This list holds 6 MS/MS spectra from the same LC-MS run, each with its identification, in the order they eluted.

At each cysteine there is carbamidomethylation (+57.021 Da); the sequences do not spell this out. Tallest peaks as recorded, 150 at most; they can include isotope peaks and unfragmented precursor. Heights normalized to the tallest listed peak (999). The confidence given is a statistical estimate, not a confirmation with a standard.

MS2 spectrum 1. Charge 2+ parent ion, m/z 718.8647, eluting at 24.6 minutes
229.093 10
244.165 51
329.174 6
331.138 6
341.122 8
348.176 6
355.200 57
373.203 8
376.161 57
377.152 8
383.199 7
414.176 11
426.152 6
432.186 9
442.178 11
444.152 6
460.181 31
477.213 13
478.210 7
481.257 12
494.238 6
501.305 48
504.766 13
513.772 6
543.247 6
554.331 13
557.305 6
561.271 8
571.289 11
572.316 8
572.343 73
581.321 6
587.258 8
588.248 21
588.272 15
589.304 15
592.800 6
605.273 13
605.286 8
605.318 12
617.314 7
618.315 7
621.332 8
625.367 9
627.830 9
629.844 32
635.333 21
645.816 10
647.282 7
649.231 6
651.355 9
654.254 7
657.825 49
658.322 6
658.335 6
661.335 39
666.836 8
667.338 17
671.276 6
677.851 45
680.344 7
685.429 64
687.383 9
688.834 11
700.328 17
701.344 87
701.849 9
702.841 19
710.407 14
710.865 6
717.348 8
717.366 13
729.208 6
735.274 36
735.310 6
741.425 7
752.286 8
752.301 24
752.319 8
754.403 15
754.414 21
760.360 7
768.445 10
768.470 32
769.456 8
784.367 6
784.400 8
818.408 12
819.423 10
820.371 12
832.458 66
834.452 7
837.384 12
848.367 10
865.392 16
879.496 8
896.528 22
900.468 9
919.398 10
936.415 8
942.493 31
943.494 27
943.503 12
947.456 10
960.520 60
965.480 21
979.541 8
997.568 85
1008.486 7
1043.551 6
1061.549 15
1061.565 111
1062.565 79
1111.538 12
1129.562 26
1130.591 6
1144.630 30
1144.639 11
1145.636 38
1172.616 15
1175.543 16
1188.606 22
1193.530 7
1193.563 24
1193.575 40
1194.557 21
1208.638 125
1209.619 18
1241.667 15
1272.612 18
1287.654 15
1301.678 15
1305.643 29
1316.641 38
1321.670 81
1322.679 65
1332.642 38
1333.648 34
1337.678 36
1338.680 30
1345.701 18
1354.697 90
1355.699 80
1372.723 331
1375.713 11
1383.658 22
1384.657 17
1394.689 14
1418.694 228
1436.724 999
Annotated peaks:
244.165  y2
373.203  y3
501.305  y4
572.343  y5
685.429  y6
832.458  y7
960.520  y8
1061.565  y9
1208.638  y10
229.093  b2
376.161  b3
477.213  b4
605.273  b5
752.301  b6
865.392  b7
936.415  b8
1193.563  b10
645.816  b11^2+
355.200  y3-H2O
554.331  y5-H2O
896.528  y8-CH4SO
942.493  y8-H2O
997.568  y9-CH4SO
1043.551  y9-H2O
1144.639  y10-CH4SO
1305.643  y11-NH3
460.181  b4-NH3
587.258  b5-H2O
588.248  b5-NH3
735.274  b6-NH3
848.367  b7-NH3
919.398  b8-NH3
1129.562  b10-CH4SO
1175.543  b10-H2O
588.272  b10-H2O^2+
1272.612  b11-H2O
1436.724  precursor
377.152  TQM[Oxidation] internal
943.494  y8-H2O iso1
943.503  y8-H2O iso1
1062.565  y9 iso1
1194.557  b10 iso1
Ranked matches: {"NNFTQM[Oxidation]IAKEPK": "very high"}
Protein's organism: Chryseobacterium nematophagum
Observed mass: 1435.715 Da

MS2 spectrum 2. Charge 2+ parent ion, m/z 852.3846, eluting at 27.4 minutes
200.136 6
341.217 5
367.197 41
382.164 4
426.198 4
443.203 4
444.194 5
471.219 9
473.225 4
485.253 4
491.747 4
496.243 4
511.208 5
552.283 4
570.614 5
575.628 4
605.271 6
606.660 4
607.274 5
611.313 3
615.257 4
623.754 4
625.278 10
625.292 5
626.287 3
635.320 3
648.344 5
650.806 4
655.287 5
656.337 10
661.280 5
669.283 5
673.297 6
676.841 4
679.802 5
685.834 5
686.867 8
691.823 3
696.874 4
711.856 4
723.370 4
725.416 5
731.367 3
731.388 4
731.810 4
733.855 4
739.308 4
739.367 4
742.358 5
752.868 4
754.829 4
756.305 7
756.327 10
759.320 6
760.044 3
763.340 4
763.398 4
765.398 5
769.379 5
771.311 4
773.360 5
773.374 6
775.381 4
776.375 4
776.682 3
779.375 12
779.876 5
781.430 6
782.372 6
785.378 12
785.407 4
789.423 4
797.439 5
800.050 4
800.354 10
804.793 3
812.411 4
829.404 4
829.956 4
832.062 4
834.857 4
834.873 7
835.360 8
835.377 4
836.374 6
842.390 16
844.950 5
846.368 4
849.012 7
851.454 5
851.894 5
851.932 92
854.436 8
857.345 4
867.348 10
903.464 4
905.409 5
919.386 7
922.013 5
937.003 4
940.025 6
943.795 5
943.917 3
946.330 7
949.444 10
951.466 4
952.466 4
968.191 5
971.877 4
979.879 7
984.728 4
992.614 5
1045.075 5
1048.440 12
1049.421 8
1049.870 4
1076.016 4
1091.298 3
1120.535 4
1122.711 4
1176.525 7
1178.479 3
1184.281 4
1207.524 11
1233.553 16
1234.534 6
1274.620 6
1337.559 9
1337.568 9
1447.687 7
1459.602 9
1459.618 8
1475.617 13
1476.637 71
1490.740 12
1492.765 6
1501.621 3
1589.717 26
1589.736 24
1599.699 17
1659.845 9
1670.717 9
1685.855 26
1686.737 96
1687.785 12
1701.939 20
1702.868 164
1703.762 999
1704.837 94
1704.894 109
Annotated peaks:
367.197  y3
496.243  y4
625.278  y5
756.327  y6
919.386  y7
1048.440  y8
1176.525  y9
1233.553  y10
1476.637  y12
1589.717  y13
471.219  b4
656.337  b6
785.378  b7
1337.568  b11
669.283  b11^2+
607.274  y5-H2O
739.308  y6-NH3
1459.602  y12-NH3
511.208  b5-NH3
200.136  a2
1703.762  precursor
626.287  y5 iso1
Ranked matches: {"NLNEGKEYMEEYGK": "high"}
Protein's organism: Chryseobacterium nematophagum
Observed mass: 1702.755 Da

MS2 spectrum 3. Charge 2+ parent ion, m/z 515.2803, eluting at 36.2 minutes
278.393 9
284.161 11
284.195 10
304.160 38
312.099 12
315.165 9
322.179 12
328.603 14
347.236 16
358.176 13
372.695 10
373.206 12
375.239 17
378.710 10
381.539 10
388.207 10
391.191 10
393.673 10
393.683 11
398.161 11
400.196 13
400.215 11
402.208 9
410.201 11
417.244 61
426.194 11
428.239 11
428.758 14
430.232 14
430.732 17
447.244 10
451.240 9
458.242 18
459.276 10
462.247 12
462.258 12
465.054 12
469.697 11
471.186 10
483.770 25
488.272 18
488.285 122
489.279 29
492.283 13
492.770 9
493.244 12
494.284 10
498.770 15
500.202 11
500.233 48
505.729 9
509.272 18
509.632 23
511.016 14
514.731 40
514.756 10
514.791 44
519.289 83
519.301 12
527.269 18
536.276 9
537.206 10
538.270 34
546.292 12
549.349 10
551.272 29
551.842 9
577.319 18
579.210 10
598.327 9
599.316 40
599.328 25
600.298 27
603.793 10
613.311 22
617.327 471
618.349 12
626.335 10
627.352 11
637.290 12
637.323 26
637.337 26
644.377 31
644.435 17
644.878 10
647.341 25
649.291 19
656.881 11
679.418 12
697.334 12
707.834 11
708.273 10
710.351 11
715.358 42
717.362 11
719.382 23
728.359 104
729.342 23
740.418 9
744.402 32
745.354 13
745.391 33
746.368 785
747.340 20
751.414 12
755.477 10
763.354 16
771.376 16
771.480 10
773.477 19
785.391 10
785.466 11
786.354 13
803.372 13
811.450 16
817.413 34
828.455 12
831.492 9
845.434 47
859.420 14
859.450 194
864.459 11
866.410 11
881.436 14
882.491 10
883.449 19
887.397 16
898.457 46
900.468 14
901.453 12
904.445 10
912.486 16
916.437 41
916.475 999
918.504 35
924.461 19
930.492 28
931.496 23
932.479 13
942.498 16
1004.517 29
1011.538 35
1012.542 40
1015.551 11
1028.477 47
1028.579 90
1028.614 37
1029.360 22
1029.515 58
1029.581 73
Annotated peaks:
304.160  y2
417.244  y3
488.285  y4
617.327  y5
746.368  y6
859.450  y7
430.232  y7^2+
916.475  y8
284.195  b3
613.311  b6
400.215  y3-NH3
599.316  y5-H2O
600.298  y5-NH3
728.359  y6-H2O
729.342  y6-NH3
898.457  y8-H2O
Ranked matches: {"IGIEEALER": "very high"}
Protein's organism: Chryseobacterium nematophagum
Observed mass: 1028.546 Da

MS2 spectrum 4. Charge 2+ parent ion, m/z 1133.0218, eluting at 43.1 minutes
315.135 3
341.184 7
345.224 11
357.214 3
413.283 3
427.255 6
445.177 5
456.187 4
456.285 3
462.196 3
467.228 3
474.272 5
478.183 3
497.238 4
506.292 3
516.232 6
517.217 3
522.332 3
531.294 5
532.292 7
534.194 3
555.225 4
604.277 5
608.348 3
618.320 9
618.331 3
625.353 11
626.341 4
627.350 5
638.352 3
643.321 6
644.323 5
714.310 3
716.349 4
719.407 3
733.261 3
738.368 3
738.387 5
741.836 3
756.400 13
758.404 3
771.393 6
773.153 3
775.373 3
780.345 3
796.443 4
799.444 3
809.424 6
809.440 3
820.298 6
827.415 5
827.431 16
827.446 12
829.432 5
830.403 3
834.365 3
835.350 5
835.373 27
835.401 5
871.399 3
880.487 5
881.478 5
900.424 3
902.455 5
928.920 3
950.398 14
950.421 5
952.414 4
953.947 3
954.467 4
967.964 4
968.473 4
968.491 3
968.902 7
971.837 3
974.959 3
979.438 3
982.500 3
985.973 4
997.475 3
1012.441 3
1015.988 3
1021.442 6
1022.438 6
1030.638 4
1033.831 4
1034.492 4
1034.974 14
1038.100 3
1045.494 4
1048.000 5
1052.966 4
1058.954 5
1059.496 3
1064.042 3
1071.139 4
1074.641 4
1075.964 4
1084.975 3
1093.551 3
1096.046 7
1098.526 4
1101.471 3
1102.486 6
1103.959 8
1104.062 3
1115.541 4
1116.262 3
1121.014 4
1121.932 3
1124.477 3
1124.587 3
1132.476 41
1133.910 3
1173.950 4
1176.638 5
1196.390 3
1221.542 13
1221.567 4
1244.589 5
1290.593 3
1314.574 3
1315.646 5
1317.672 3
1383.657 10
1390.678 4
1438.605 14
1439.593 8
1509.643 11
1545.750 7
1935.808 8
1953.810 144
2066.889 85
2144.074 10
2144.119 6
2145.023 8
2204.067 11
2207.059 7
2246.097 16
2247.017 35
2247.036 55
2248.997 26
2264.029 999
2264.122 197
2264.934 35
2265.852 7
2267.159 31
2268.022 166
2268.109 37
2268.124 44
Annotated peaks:
345.224  y3
474.272  y4
531.294  y5
618.320  y6
835.373  y8
950.398  y9
1021.442  y10
1221.542  y12
1438.605  y14
1509.643  y15
1953.810  y19
2066.889  y20
625.353  b6
756.400  b7
827.431  b8
1315.646  b13
1935.808  y19-H2O
968.902  y19-NH3^2+
506.292  b5-H2O
738.387  b7-H2O
809.424  b8-H2O
799.444  a8
1022.438  y10 iso1
Ranked matches: {"VVLPDTMAGCSLADGCSGEGLR": "high"}
Protein's organism: Chryseobacterium nematophagum
Observed mass: 2264.029 Da

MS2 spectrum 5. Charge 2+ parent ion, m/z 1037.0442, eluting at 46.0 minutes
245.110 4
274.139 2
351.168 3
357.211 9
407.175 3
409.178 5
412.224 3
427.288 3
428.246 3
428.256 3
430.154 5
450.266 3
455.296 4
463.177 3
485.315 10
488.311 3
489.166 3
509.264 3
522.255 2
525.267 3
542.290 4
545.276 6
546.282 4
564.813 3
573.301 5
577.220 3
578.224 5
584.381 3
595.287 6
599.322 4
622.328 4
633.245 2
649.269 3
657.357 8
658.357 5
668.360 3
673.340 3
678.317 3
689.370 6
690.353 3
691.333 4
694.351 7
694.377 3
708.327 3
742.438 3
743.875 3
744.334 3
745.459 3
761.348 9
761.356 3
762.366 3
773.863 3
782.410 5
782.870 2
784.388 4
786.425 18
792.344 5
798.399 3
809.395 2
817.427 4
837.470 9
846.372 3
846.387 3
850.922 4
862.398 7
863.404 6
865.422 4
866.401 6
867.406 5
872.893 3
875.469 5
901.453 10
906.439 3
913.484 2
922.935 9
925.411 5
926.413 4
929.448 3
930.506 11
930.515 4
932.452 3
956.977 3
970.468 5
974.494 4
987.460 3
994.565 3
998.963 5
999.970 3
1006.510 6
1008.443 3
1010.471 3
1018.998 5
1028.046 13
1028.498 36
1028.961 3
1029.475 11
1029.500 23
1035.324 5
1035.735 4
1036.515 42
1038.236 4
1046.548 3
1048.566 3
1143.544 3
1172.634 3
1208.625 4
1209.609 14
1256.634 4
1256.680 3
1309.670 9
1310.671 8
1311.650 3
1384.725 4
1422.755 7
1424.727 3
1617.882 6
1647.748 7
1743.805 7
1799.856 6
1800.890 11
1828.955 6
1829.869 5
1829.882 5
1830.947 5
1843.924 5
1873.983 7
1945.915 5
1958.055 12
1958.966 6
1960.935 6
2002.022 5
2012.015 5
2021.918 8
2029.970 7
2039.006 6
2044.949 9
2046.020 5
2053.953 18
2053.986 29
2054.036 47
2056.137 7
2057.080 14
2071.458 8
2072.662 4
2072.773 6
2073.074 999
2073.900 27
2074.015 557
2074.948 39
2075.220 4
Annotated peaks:
545.276  y4
786.425  y6
901.453  y7
1256.680  y10
1384.725  y11
1958.055  y16
357.211  b3
428.246  b4
542.290  b5
689.370  b6
817.427  b7
930.506  b8
1172.634  b10
525.267  b5-NH3
913.484  b8-NH3
1028.046  precursor-H2O^2+
2073.074  precursor
546.282  y4 iso1
Ranked matches: {"DKLANFQLIEDQLQNQR": "high"}
Protein's organism: Chryseobacterium nematophagum
Observed mass: 2072.074 Da
Another precursor seems to contribute: NADEFALTYDTSGTVGPAIK [z=2] - b4 430.154, b7 761.348, b8 862.398, y13 1309.670, y14 1422.755

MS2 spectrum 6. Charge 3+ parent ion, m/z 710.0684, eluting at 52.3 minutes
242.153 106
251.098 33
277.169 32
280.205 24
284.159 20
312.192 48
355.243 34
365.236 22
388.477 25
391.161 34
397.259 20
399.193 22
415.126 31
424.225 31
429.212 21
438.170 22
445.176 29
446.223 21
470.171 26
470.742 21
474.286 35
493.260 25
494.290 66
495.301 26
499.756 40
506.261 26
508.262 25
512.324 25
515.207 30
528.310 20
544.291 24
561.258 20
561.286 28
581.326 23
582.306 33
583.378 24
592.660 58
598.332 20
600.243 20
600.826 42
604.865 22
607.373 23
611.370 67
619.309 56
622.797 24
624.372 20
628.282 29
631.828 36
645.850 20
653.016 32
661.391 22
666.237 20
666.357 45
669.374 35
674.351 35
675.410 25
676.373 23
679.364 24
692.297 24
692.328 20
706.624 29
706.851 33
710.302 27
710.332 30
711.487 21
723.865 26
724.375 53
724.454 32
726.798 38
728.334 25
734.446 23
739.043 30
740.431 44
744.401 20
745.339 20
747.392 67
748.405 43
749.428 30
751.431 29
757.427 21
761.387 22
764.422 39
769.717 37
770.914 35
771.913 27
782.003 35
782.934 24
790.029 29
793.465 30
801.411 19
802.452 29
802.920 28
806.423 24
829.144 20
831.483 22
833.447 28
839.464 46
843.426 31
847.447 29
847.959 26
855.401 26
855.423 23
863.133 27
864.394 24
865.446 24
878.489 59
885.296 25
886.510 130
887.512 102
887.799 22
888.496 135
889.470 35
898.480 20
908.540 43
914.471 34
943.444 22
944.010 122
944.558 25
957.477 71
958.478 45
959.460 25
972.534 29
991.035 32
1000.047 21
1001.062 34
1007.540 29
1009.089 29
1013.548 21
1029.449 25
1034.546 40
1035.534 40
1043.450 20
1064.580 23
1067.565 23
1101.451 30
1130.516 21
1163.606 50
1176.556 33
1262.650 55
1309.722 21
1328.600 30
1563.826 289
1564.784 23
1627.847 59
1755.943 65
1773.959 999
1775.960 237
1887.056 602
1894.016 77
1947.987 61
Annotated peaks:
619.309  y5
747.392  y6
1034.546  y9
1163.606  y10
582.306  y10^2+
1262.650  y11
631.828  y11^2+
1563.826  y14
1773.959  y16
1887.056  y17
944.010  y17^2+
242.153  b2
679.364  y12-H2O^2+
1755.943  y16-H2O
878.489  y16-H2O^2+
312.192  PIT internal
Ranked matches: {"IQIPITSLVESSLKEQQSK": "high"}
Observed mass: 2127.183 Da

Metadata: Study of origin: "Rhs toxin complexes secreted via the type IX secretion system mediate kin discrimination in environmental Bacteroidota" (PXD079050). Material from Chryseobacterium nematophagum was analysed. The sample: material: culture supernatant (secreted proteins); time: overnight culture; extract: TCA precipitation. Digestion of the proteins employed trypsin. MS instrument: timsTOF HT.